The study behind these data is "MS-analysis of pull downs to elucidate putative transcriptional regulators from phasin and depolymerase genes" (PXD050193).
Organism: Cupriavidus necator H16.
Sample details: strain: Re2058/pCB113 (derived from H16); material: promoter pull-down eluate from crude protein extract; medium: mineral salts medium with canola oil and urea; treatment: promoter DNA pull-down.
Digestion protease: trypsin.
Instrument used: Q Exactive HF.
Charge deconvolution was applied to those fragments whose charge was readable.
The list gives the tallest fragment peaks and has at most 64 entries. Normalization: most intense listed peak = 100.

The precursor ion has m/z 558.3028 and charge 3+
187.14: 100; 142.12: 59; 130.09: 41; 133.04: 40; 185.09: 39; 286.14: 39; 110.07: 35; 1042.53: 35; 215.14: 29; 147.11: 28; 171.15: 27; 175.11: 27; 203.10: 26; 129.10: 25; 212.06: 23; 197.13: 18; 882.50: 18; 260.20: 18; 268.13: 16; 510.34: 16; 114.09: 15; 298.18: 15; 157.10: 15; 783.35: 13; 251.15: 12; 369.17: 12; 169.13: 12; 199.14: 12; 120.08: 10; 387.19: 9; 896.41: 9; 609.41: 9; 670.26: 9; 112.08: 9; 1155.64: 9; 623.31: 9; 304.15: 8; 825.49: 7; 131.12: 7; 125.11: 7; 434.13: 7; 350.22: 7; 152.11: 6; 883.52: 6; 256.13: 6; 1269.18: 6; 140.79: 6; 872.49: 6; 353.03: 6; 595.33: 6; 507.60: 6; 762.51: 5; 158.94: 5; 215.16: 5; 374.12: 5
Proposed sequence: ITTTTIC[Carbamidomethyl]GTDVHILK
Confidence: 0.99
Mods: carbamidomethylation on C7 | Calculated mass: 1671.8866 Da | Backbone bonds with an ion: 9 of 14 | Species: Cupriavidus necator | Neutral mass: 1671.887 Da | Order taken from the database: I1-T2, T3-I6, T9-D10
Peak identities: y1 147.11, y2 260.20, y3^2 187.14, y4 510.34, y5 609.41, y7 825.49, y8 882.50, y9 1042.53, b2 215.14, y1-H2O 129.10, y1-NH3 130.09, b2-H2O 197.13, b3-H2O 298.18, internal-TTT-H2O 286.14, internal-TTT 304.15, internal-C[Carbamidomethyl]GTD 434.13, Imm-H 110.07, Imm-C(cam) 133.04